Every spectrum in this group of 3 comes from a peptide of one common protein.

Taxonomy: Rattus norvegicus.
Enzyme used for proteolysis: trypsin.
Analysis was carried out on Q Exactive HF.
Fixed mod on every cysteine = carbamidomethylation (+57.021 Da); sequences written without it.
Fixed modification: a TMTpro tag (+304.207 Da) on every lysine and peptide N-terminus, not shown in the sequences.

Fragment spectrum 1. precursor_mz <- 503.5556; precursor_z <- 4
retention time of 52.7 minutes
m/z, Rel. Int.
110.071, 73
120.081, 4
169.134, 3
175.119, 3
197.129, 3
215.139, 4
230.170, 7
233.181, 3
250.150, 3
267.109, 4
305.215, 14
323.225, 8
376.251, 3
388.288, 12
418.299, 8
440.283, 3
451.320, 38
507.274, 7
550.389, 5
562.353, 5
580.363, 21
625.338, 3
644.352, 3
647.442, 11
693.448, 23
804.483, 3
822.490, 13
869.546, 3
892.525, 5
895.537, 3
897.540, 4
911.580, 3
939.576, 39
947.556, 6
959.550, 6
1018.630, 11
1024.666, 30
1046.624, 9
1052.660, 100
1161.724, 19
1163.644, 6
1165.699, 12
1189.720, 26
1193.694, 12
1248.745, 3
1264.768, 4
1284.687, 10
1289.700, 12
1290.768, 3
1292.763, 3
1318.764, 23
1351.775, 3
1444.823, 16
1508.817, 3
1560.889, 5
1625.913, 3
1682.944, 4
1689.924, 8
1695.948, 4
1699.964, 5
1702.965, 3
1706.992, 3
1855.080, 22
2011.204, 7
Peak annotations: b4 1052.66; imm(H) 110.07; b3 939.58; y1 451.32; a4 1024.67; b5 1189.72; b6 1318.76; y3 693.45; y2 580.36; a5 1161.72; cleaved tag 305.22; y4 822.49; b2 507.27; precursor 2011.20; y5 959.55; y2-H2O 562.35; b8 1560.89; internal HE 267.11; y4-H2O 804.48; a6 1290.77; a3 911.58
Proposed sequence: SDKLHELEK
Confidence in the match: very strong, 99%

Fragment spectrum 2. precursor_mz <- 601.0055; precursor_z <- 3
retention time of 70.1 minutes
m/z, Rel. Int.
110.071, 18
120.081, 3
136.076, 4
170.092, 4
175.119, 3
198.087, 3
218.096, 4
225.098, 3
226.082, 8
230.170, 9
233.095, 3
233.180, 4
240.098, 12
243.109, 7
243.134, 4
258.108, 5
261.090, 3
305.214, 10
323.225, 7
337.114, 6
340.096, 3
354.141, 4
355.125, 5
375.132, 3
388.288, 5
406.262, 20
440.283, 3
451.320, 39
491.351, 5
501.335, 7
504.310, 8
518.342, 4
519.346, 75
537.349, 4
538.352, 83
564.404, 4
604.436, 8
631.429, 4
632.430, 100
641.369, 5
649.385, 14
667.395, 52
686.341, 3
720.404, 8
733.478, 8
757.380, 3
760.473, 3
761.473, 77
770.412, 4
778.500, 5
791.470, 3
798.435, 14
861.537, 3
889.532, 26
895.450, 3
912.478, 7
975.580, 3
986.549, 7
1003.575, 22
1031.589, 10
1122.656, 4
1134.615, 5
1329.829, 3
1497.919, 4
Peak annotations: b3 632.43; y2 538.35; b4 761.47; b2 519.35; y3 667.40; y1 451.32; b5 889.53; b6 1003.58; b1 406.26; y4 798.44; y3-H2O 649.39; internal EQ-H2O 240.10; cleaved tag 305.21; a3 604.44; a4 733.48; b6-NH3 986.55; internal QN 243.11; y5 912.48; b2-H2O 501.34; a2 491.35; internal EQ 258.11; b7 1134.62; internal LE 243.13; a5 861.54; internal ME 261.09; internal ME-CO 233.10; y5-NH3 895.45; internal NME 375.13; a6 975.58
Proposed sequence: TLLEQNMESK
Confidence in the match: very strong, 99%

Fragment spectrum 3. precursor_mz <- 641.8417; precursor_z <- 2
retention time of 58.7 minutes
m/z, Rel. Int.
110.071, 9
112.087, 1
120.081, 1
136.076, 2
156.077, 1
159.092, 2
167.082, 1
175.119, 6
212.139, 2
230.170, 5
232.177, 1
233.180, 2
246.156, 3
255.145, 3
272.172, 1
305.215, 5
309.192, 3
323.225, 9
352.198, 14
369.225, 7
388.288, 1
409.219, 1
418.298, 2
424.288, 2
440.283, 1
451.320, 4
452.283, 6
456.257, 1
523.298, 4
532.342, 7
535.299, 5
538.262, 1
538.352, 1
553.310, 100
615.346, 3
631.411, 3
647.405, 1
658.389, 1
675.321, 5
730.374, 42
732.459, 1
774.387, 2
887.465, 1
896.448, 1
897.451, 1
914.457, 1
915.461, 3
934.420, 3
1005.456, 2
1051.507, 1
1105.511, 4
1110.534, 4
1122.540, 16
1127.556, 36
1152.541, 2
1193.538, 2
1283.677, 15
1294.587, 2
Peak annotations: y5 553.31; b3 730.37; y3-NH3 352.20; y3 369.23; y1 175.12; b1 452.28; y5-H2O 535.30; cleaved tag 305.22; y2-NH3 255.15; b2 615.35; a1 424.29; imm(Y) 136.08; imm(F) 120.08; b5 914.46; imm(R-NH3) 112.09; y2 272.17; y4 456.26; b5-H2O 896.45
Proposed sequence: FYDPSPPR
Confidence in the match: very strong, 99%

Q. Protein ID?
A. Coiled coil domain containing 88A (Ccdc88a, A0ABK0LW68).